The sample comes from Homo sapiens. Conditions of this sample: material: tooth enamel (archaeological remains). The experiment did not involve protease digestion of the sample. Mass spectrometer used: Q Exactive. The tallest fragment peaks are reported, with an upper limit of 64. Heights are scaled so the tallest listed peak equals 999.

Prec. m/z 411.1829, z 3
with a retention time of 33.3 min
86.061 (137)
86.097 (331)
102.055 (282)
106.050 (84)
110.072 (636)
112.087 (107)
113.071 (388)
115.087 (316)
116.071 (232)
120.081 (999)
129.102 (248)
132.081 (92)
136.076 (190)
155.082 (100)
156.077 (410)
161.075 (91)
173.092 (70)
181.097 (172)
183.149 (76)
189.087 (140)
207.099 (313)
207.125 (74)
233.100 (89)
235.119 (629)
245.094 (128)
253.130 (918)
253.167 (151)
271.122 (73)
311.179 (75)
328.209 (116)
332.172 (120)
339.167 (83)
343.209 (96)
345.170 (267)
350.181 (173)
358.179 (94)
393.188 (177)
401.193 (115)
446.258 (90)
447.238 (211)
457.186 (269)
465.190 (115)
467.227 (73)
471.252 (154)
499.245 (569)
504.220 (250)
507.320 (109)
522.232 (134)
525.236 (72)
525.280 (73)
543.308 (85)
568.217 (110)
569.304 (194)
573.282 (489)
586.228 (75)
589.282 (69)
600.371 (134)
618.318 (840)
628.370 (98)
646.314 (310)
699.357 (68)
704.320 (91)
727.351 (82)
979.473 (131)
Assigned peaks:
mz,ion
156.077,y1 +H
253.130,y2 +P
457.186,y4 +GM[Oxidation]
586.228,y5 +E
345.170,b3 +GMR
499.245,b5 +PG
646.314,b6 +F
235.119,y2-H2O
393.188,y4-CH4SO
522.232,y5-CH4SO
568.217,y5-H2O
979.473,y9-CH4SO
161.075,a2
471.252,a5
618.318,a6
102.055,E immonium
110.072,H immonium
112.087,R-NH3 immonium
120.081,F immonium
Proposed peptide: GMRPGFEGM[Oxidation]PH
Match probability: 99%
Lower-ranked matches: none close
Precursor error: -0.4 ppm | Explained intensity: 52% | Bonds covered: 6 of 10 | Organism: Homo sapiens | Measured neutral mass: 1230.527 Da